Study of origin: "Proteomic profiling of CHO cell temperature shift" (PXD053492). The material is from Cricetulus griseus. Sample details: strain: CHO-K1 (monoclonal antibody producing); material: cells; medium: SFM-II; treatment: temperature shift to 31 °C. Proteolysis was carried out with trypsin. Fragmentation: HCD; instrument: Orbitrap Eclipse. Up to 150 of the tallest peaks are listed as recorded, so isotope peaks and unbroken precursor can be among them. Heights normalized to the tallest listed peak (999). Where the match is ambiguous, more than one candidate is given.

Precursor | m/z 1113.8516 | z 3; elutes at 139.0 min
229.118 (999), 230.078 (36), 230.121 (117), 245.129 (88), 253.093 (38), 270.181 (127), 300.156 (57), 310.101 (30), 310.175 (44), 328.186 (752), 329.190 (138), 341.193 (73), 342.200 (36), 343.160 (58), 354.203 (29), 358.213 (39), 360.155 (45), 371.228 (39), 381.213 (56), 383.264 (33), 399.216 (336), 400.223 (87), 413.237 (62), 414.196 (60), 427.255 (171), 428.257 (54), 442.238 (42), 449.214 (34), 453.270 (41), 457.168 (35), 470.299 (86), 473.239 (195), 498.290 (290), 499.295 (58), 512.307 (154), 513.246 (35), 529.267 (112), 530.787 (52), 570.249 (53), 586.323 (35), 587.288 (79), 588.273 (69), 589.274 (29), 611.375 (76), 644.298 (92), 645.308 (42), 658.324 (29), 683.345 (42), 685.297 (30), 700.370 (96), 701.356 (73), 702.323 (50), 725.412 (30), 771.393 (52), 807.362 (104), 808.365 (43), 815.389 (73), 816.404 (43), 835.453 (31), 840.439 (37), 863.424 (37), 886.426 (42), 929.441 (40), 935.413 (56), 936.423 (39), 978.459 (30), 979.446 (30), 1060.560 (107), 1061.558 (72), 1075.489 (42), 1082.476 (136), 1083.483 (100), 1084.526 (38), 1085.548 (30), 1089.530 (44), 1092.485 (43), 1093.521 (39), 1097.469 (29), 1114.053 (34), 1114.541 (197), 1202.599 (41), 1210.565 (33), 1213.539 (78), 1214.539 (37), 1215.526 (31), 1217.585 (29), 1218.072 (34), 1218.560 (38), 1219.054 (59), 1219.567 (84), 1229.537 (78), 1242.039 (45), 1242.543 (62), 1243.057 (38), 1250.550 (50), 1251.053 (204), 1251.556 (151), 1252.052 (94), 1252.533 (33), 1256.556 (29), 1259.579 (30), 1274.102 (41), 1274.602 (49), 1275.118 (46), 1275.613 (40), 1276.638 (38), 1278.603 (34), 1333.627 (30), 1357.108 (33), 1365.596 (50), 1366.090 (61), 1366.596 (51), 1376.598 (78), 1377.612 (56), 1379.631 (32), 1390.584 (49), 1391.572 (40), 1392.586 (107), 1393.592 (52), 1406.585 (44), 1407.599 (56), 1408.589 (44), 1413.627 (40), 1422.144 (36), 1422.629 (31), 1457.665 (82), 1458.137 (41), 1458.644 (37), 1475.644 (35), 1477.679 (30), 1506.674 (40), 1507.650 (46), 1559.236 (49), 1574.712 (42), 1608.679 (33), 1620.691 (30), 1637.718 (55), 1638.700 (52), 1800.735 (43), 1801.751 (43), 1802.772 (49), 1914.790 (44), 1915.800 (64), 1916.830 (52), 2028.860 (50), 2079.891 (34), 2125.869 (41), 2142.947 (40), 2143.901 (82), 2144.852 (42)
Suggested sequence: VDIVAINDPFIDLN[Ammonia-loss]YMFYMFQYDSTHGK
How sure: toss-up
Neutral mass: 3338.533 Da
Ions assigned: b3-H2O+ = 310.175, b3+ = 328.186, b3+ isotope = 329.190, y3+ = 341.193, int. IDL = 342.200, int. IND = 343.160, int. PFI = 358.213, int. DPF = 360.155, int. AIND = 414.196, b4+ = 427.255, b4+ isotope = 428.257, y4+ = 442.238, a5+ = 470.299, int. DPFI = 473.239, b5+ = 498.290, b5+ isotope = 499.295, y5+ = 529.267, int. PFIDL = 586.323, b6+ = 611.375, y6+ = 644.298, b7+ = 725.412, y7+ = 807.362, y7+ isotope = 808.365, b8+ = 840.439, y8+ = 935.413, y8+ isotope = 936.423, y9+ = 1082.476, y9+ isotope = 1083.483, y10+ = 1213.539, y10+ isotope = 1214.539, y20-NH3++ = 1242.039, y20-NH3++ isotope = 1242.543, y20++ = 1250.550, y11+ = 1376.598, y11+ isotope = 1377.612, y25++ = 1506.674, y14-NH3+ = 1800.735, y14-NH3+ isotope = 1801.751, y15+ = 1914.790, y15+ isotope = 1915.800, y17-NH3+ = 2125.869